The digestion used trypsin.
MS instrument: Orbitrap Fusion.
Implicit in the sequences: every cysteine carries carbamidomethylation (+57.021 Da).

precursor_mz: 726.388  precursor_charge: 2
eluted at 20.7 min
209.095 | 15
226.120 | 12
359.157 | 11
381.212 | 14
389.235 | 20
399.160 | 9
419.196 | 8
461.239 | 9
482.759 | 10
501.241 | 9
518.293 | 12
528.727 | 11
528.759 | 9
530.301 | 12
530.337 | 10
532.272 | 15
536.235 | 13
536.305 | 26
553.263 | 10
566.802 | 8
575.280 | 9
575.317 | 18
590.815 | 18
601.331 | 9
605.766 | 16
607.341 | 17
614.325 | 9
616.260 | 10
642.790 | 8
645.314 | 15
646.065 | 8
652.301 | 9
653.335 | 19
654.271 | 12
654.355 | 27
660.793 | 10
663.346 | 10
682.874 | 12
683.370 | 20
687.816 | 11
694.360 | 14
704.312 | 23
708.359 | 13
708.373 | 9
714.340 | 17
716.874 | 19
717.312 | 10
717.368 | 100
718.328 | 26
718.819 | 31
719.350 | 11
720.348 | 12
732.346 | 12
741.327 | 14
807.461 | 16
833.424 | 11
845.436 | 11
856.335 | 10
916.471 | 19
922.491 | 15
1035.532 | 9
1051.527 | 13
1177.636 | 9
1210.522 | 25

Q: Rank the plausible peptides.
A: SGKKEDSIAFLEK
Posterior probability: 99%

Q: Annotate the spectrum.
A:
y11 2+	654.36
y4	536.31
y3	389.24
b12 2+	653.34
b9	916.47
y5	607.34
b7-H2O	714.34
y7	807.46
b6	645.31
b10 2+	532.27
y8	922.49
y9	1051.53
y12 2+	682.87
b5	530.30
b7	732.35
y4-H2O	518.29
b8	845.44
internal-AFLE	461.24

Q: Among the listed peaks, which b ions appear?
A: b5, b6, b7, b8, b9, b10 and b12.

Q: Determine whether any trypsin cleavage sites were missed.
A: 2 left uncut: after K3 and K4.